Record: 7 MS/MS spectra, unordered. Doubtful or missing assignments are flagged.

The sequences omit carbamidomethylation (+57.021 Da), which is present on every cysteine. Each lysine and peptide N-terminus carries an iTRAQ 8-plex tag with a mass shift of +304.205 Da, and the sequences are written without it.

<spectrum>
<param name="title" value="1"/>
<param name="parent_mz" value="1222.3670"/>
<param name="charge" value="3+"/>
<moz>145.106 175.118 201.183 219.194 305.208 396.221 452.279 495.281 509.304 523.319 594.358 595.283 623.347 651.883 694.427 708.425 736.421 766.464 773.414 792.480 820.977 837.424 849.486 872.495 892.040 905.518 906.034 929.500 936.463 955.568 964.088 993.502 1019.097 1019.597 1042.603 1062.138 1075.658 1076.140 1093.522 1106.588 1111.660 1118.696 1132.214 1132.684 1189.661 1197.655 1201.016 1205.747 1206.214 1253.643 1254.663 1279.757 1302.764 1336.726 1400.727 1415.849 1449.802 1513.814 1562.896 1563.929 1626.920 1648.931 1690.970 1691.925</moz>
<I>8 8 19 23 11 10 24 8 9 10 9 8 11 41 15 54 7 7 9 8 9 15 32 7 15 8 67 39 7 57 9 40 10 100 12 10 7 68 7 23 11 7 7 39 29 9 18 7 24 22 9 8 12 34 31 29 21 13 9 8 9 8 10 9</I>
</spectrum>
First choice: FAAFKEIPAGGLVQLLFFIGVLESSVM[Oxidation]R via the M+1 peak [secure]
PTMs: oxidation on M27
Residues whose order the peaks leave open: F4-E6, P8-A9, G20-V21, L22-E23, S24-M27
Ions assigned: y1+ (175.12), int. PAGGL (396.22), b1+ (452.28), b2+ (523.32), b3+ (594.36), y5+ (595.28), b6++ (651.88), b7++ (708.43), y7-CH4SO+ (773.41), b9++ (792.48), b10++ (820.98), y7+ (837.42), b11++ (849.49), b12++ (906.03), y9-CH4SO+ (929.50), b13++ (955.57), y9+ (993.50), b14++ (1019.60), b15++ (1076.14), y10+ (1106.59), b16++ (1132.68), y11-CH4SO+ (1189.66), b17++ (1206.21), y11+ (1253.64), b18++ (1279.76), b6+ (1302.76), y12-CH4SO+ (1336.73), y12+ (1400.73), b7+ (1415.85), y13-CH4SO+ (1449.80), y13+ (1513.81), y26-NH3++ (1562.90), y14+ (1626.92)

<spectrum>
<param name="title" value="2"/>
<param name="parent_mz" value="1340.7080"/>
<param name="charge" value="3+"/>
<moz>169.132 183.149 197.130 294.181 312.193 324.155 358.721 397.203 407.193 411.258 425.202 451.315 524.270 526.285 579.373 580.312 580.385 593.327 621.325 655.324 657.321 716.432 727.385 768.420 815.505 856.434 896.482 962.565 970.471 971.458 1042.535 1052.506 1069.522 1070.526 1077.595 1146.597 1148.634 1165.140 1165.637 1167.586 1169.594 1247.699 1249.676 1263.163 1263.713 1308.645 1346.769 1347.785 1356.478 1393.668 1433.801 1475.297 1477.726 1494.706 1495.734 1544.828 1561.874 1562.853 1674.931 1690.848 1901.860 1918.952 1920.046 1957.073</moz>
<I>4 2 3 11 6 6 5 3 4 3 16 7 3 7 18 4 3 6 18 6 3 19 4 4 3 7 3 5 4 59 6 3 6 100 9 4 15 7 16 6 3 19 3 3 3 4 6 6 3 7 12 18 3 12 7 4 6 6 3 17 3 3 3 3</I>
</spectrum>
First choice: SSTFEDVPPETPVPLTVDEIQSVVADFVHGAK via the M+1 peak [secure]
PTMs: only the fixed ones
From protein: NADH:flavin oxidoreductase/NADH oxidase N-terminal domain-containing protein (PHATRDRAFT_50914, B7FZJ4)
Species: Phaeodactylum tricornutum
Residues whose order the peaks leave open: S1-F4, P9-E10, P12-V13, P14-E19, G30-A31
Ions assigned: int. VPP (294.18), int. PLT (312.19), int. PPE (324.16), y4++ (358.72), int. VPLT (411.26), int. PPET (425.20), y1+ (451.32), int. PETPV (524.27), int. PLTVD (526.29), y3+ (579.37), int. PPETPV (621.33), int. PLTVDE (655.32), y4+ (716.43), b4+ (727.39), y5+ (815.51), b5+ (856.43), y6+ (962.57), b6+ (971.46), a7+ (1042.54), b7-H2O+ (1052.51), b7+ (1070.53), y7+ (1077.60), y8+ (1148.63), y19++ (1165.14), y19++ iso1 (1165.64), b8+ (1167.59), y9+ (1247.70), y10+ (1346.77), b10+ (1393.67), y11+ (1433.80), y25++ (1475.30), b11+ (1494.71), y12-NH3+ (1544.83), y12+ (1561.87), y13+ (1674.93), b13+ (1690.85)

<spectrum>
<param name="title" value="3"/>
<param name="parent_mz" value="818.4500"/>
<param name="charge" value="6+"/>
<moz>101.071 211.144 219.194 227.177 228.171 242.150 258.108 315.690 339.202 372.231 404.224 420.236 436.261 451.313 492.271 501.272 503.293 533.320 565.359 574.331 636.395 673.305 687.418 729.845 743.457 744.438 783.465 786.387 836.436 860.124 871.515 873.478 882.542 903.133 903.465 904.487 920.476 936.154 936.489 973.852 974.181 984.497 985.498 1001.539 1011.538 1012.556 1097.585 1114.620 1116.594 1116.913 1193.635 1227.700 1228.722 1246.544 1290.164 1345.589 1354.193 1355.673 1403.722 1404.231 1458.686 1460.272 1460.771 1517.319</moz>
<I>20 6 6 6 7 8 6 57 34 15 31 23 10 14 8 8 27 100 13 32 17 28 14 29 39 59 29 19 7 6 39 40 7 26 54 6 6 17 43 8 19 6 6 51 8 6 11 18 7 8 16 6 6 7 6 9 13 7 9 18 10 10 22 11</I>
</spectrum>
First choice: DIPLQPGVNETRPFATLSTPKYEDVAEVLIQEGLAVTQR via the M+2 peak [favoured]; or DIPLQPGVN[Deamidated]ETRPFATLSTPKYEDVAEVLIQEGLAVTQR via the M+1 peak [outside chance]
Either deamidation, or the instrument picked a heavier isotope.
From protein: TNase-like domain-containing protein (PHATRDRAFT_50440, B7GE46)
Species: Phaeodactylum tricornutum
Ions assigned (top candidate): imm Q (101.07), int. IP (211.14), int. LI (227.18), int. LQ (242.15), int. QE (258.11), int. PLQ (339.20), y3+ (404.22), b1+ (420.24), y9-H2O++ (492.27), y9++ (501.27), y4+ (503.29), b2+ (533.32), y5+ (574.33), y6+ (687.42), b4+ (743.46), y7+ (744.44), b5+ (871.52), y8+ (873.48), y9-NH3+ (984.50), y9-NH3+ iso1 (985.50), y9+ (1001.54), y25+++ (1012.56), y10-NH3+ (1097.59), y10+ (1114.62), y11+ (1227.70)

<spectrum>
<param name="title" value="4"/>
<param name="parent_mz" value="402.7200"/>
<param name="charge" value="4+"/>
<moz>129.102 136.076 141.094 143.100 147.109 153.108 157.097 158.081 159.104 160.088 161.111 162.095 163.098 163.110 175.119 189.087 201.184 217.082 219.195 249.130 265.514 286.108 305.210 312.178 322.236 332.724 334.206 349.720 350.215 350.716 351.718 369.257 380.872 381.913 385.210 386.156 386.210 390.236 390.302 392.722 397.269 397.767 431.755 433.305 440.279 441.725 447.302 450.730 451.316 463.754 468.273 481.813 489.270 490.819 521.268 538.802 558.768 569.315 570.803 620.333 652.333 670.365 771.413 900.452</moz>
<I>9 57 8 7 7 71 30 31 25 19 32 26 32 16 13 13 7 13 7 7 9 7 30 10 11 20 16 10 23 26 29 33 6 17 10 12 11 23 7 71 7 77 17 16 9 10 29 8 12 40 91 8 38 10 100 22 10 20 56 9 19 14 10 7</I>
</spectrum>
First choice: YVDM[Oxidation]N[Deamidated]GKR [secure]
PTMs: oxidation on M4 and deamidation on N5
From protein: Glucose-6-phosphate isomerase (GPI, A5XB29)
Species: Phaeodactylum tricornutum
Residues whose order the peaks leave open: G6-K7
Ions assigned: imm Y (136.08), y1+ (175.12), whole tag (305.21), y3++ (332.72), y7+++ (380.87), y4++ (390.24), y5-CH4SO++ (431.76), a1+ (440.28), y5++ (463.75), b1+ (468.27), y6-CH4SO++ (489.27), y6++ (521.27), y7-CH4SO++ (538.80), y7++ (570.80)

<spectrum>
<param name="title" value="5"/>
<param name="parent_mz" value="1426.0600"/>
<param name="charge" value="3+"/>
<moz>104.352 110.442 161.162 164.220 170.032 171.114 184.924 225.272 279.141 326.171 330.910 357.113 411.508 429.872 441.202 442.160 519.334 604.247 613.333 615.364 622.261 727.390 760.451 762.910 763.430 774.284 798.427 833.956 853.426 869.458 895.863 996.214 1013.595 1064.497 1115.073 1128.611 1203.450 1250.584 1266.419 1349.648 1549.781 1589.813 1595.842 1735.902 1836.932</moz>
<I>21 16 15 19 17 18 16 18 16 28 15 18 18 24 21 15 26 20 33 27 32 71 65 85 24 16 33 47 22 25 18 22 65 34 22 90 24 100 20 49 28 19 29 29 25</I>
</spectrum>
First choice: ITP[Oxidation]QPGVDPVEAAAAVAGESSTATWTVVWTDLLTACDR [outside chance]
Ions assigned: int. PVE (326.17), y5-H2O+ (604.25), y5+ (622.26), b4+ (760.45), b7+ (1013.60), y9+ (1064.50), b8+ (1128.61), y10+ (1250.58), y11+ (1349.65), y13+ (1549.78), b13+ (1595.84)

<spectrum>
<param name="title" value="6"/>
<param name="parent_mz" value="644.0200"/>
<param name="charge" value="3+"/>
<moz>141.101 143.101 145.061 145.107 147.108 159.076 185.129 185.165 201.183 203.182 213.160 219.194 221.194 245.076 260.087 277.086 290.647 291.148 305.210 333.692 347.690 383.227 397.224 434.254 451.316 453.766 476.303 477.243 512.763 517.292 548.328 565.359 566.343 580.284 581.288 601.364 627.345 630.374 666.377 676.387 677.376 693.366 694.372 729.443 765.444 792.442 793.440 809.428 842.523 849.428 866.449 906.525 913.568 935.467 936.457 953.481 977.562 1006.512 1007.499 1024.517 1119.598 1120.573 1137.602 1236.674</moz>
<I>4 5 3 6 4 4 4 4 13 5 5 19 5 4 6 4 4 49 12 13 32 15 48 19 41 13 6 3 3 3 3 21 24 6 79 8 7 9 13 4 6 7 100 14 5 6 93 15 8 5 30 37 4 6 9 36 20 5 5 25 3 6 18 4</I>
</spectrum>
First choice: EM[Oxidation]IVLASGN[Deamidated]ENK [favoured]; or EM[Oxidation]IVLASGNEN[Deamidated]K [outside chance]
Localization is not certain.
From protein: Uncharacterized protein (PTTT1_LOCUS30580, A0A8J9X5B4)
Species: Phaeodactylum tricornutum
Ions assigned (top candidate): int. SG (145.06), int. AS (159.08), int. LA (185.13), int. IV-CO (185.17), int. IV (213.16), int. N[Deamidated]E (245.08), int. SGN[Deamidated] (260.09), whole tag (305.21), b1+ (434.25), y1+ (451.32), y6++ (477.24), y7++ (512.76), b2-CH4SO+ (517.29), y2-NH3+ (548.33), y2+ (565.36), b2+ (581.29), b3-CH4SO+ (630.37), a3+ (666.38), y3-H2O+ (676.39), y3-NH3+ (677.38), b3+ (694.37), b4-CH4SO+ (729.44), a4+ (765.44), b4+ (793.44), y4+ (809.43), b5-CH4SO+ (842.52), y5-NH3+ (849.43), y5+ (866.45), b5+ (906.53), b6-CH4SO+ (913.57), y6-H2O+ (935.47), y6-NH3+ (936.46), y6+ (953.48), b6+ (977.56), y7-H2O+ (1006.51), y7-NH3+ (1007.50), y7+ (1024.52), y8-H2O+ (1119.60), y8-NH3+ (1120.57), y8+ (1137.60), y9+ (1236.67)

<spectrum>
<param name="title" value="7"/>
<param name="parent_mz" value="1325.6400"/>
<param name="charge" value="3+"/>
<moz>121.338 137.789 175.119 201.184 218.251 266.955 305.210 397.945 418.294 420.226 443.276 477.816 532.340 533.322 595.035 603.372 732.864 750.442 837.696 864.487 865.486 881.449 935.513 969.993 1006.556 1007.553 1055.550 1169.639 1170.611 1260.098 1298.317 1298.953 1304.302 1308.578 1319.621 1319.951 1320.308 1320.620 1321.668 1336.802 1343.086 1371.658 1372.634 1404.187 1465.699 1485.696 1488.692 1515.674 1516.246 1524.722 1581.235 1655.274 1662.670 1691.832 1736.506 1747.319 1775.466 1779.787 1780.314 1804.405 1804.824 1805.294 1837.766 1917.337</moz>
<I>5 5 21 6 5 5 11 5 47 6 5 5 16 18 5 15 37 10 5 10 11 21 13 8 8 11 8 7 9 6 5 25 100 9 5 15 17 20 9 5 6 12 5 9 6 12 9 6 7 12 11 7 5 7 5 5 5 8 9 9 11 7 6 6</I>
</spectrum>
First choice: INAFNAAYGTESCVM[Oxidation]SFIVN[Deamidated]RPSNEPGFYLER [outside chance]; or INAFNAAYGTESCVM[Oxidation]SFIVNRPSN[Deamidated]EPGFYLER [outside chance]
Localization is not certain.
Ions assigned (top candidate): y1+ (175.12), whole tag (305.21), b1+ (418.29), b2+ (532.34), b3+ (603.37), y12++ (732.86), b4+ (750.44), b5+ (864.49), b5+ iso1 (865.49), y7+ (881.45), b6+ (935.51), y16++ (969.99), b7+ (1006.56), b8+ (1169.64), y21++ (1260.10), precursor-CH4SO+++ (1304.30), precursor-H2O+++ (1319.62), precursor-NH3+++ (1319.95)

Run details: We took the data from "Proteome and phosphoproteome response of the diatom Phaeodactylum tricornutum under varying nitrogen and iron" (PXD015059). The sample was sourced from Phaeodactylum tricornutum. Enzymatic digestion was performed using trypsin. The measurements were made on LTQ Orbitrap Velos.